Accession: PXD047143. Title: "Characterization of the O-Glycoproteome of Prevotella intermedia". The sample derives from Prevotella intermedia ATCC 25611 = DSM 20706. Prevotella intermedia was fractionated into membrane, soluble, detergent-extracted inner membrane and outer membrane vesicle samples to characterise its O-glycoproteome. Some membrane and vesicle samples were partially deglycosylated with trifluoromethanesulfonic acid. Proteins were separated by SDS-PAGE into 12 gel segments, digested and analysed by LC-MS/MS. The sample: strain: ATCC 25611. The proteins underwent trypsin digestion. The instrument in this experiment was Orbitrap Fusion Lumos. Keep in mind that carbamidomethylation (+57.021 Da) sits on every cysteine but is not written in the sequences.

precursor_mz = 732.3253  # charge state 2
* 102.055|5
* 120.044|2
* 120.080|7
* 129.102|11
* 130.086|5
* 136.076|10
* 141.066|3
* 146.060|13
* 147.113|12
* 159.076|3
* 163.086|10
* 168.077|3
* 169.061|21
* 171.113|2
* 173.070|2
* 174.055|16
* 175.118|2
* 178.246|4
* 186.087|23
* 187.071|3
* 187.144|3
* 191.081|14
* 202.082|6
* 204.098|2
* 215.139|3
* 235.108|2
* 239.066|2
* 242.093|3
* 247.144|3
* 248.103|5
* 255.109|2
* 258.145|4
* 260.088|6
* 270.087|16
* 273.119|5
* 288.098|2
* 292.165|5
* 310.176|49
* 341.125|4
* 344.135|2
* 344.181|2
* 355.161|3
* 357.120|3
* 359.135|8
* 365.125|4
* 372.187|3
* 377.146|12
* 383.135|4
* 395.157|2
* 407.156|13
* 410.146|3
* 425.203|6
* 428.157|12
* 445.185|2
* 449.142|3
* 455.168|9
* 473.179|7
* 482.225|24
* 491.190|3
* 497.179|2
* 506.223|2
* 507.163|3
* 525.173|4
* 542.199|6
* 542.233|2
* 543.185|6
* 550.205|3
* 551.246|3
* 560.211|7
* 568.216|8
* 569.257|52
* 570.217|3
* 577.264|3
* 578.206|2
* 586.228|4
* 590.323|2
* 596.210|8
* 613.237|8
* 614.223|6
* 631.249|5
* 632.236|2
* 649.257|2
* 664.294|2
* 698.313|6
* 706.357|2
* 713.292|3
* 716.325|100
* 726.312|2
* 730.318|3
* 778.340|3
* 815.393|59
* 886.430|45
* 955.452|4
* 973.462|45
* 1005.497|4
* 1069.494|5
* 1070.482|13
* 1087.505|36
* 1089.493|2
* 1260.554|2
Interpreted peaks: y1 +K (147.113), y2 +Y (310.176), y3 +D (425.203), y4 +G (482.225), y5 +S (569.257), y6 +F (716.325), y7 +V (815.393), y8 +A (886.430), y9 +S (973.462), y10 +N (1087.505), b2 +EG (187.071), b3 +W[+3.9949] (377.146), b4 +N (491.190), b6 +SA (649.257), y1-H2O (129.102), y1-NH3 (130.086), y2-H2O (292.165), y5-H2O (551.246), y6-H2O (698.313), y9-H2O (955.452), y10-H2O (1069.494), y10-NH3 (1070.482), y11-NH3 (1260.554), b2-H2O (169.061), b3-H2O (359.135), b4-H2O (473.179), b5-H2O (560.211), b6-H2O (631.249), b6-NH3 (632.236), b7-H2O (730.318), a1 (102.055), a2 (159.076), internal AV (171.113), internal NS (202.082), internal FS (235.108), internal VF (247.144), internal GW[+3.9949] (248.103), internal NSA-H2O (255.109), internal SAV (258.145), internal SGD (260.088), internal NSA (273.119), internal NSAV (372.187), internal FSGD (407.156), F immonium (120.080), Y immonium (136.076)
Assignment: EGW[+3.9949]NSAVFSGDYK - high, 90%
Formula: C65H90N16O23; Monoisotopic mass: 1462.6365 Da; Precursor error: -0.3 ppm; Intensity explained: 70%